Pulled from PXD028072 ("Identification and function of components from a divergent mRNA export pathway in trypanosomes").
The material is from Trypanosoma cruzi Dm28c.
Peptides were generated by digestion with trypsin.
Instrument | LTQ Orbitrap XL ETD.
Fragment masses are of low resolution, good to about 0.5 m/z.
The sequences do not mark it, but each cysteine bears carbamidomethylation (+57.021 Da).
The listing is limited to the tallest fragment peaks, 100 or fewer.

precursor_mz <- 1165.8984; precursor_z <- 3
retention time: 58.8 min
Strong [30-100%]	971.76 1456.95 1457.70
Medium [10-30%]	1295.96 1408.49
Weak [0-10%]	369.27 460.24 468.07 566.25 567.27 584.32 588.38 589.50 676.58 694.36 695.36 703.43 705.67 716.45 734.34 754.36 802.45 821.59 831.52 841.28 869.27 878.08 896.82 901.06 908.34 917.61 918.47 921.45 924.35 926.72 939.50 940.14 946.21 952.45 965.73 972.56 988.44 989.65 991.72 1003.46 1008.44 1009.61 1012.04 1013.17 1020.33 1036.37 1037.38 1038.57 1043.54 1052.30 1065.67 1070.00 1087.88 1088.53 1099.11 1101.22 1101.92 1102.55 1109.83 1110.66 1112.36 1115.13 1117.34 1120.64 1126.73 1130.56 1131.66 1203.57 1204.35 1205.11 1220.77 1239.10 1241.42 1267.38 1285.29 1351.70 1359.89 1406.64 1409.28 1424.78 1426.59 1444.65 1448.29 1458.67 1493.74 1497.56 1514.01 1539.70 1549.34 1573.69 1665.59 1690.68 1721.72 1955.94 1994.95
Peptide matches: {"GLDGGALPPQGGAADFPAAEMQANTAVADVDKDAVR": 0.99}
Modified residues: none
Elemental formula: C148H235N43O53S
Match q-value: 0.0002
Source protein: Myosin heavy chain (TCDM_02637, V5DMN4)
Location: 191-226
Residues the ladder does not order: G1-L7, P9-Q10, G12-A13, A14-F16, P17-V27, A28-D31, K32-R36
Annotation: 584.32 [b7], 588.38 [y5], 939.50 [y28³⁺], 971.76 [y29³⁺], 988.44 [y9], 1036.37 [y20²⁺], 1101.22 [y21-H2O²⁺], 1203.57 [y23²⁺], 1267.38 [y25²⁺], 1295.96 [y26²⁺], 1408.49 [y28²⁺], 1456.95 [y29²⁺]